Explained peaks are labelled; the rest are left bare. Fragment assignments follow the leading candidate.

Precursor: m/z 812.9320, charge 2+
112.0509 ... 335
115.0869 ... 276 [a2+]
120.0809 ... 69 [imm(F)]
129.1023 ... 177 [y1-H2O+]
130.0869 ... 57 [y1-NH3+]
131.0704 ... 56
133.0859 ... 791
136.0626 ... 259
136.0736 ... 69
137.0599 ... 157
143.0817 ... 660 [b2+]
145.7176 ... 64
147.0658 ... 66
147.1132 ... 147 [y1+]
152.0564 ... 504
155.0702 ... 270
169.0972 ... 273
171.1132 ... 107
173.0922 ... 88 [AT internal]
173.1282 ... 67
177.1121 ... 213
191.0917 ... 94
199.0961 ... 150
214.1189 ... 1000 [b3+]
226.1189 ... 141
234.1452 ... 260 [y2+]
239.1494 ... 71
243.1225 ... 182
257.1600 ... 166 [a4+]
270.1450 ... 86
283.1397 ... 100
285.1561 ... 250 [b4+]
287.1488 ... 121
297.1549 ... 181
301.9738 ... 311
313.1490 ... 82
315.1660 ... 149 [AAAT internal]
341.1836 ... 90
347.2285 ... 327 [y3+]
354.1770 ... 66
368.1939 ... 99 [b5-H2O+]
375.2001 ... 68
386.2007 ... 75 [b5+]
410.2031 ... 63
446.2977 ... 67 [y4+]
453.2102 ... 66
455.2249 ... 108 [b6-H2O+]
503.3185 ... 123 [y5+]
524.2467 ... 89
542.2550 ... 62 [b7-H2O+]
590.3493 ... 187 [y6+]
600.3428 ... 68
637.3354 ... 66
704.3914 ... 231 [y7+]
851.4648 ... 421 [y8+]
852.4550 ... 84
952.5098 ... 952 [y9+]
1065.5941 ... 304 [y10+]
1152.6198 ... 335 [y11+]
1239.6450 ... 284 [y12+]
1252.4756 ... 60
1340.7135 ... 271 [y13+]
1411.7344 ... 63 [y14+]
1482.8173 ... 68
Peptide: AAAATSSITFNSGVLSK (confidence 99%)
Modified residues: none; Elemental formula: C70H117N19O25; Precursor mass error: +1.6 ppm; Intensity explained: 57%; Backbone bonds with an ion: 15 of 16; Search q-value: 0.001; Observed mass: 1623.849 Da; Residues whose order the peaks leave open: none

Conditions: The digestion used trypsin. Instrument used: Q Exactive HF.